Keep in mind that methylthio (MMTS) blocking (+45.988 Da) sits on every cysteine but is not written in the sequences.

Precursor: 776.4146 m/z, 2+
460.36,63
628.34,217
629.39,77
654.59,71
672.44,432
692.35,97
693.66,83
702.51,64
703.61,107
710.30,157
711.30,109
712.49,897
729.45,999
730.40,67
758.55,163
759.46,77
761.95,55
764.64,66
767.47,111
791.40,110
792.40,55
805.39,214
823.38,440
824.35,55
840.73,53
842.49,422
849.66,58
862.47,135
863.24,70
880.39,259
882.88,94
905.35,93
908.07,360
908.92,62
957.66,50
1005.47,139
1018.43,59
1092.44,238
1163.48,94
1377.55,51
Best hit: GAPYASYLGPSTLVR - confident
Modified residues: none
Calculated monoisotopic mass: 1550.8093 Da
Share of listed intensity explained: 69%
Bond coverage: 8 of 14
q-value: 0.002
Measured neutral mass: 1550.815 Da
Termini: one end was not made by the enzyme
Order not shown by the fragments: G1-A2, P3-Y4, P10-V14
Matched peaks: 460.36: b5, 672.44: y6, 692.35: b7-18, 710.30: b7, 712.49: y13(2+), 729.45: y7, 730.40: y7 M+1, 767.47: parent-18(2+), 805.39: b8-18, 823.38: b8, 824.35: b8 M+1, 842.49: y8, 862.47: b9-18, 880.39: b9, 1005.47: y9, 1092.44: y10, 1163.48: y11, 1377.55: b14

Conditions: Organism of origin: Bemisia tabaci. Digestion enzyme: trypsin. Instrument = LTQ Orbitrap Velos. Fragment m/z values are accurate only to about 0.5.